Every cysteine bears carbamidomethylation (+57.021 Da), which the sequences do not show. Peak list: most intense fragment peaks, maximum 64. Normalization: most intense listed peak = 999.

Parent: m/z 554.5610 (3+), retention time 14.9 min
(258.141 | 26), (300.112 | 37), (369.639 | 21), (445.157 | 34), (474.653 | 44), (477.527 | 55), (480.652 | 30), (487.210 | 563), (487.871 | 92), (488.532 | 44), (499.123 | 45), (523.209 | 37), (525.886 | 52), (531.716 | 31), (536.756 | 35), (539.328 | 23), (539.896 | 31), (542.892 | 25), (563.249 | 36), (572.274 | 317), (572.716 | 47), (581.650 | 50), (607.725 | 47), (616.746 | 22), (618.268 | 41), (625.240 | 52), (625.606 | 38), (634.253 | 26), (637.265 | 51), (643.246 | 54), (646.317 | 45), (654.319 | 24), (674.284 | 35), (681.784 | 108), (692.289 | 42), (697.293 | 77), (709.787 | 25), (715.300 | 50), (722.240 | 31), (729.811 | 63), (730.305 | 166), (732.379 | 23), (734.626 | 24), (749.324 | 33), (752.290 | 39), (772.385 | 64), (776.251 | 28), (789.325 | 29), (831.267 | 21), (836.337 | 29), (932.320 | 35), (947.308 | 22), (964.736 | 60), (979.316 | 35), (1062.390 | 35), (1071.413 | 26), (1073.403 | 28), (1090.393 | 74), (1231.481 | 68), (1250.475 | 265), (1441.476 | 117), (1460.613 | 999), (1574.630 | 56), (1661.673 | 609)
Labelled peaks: 572.274 [y5], 730.305 [y13²⁺], 681.784 [y12²⁺], 1090.393 [b10], 772.385 [y7], 1574.630 [y14], 625.240 [y11²⁺], 572.716 [y10-H2O²⁺]
Call: SDPISAEHSIPQGDR + an iron(III) ion in place of three protons (+52.911 Da) (site open)
P(correct): 40%

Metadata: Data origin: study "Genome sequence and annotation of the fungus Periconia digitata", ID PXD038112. Sample species: Periconia digitata. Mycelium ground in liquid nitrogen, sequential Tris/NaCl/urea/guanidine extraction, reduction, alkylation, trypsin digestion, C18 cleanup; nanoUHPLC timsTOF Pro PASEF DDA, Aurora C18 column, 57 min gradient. Conditions of this sample: strain: Y3 (CNCM I-4278); material: mycelium. Protease used: trypsin. Mass spectrometer used: timsTOF Pro.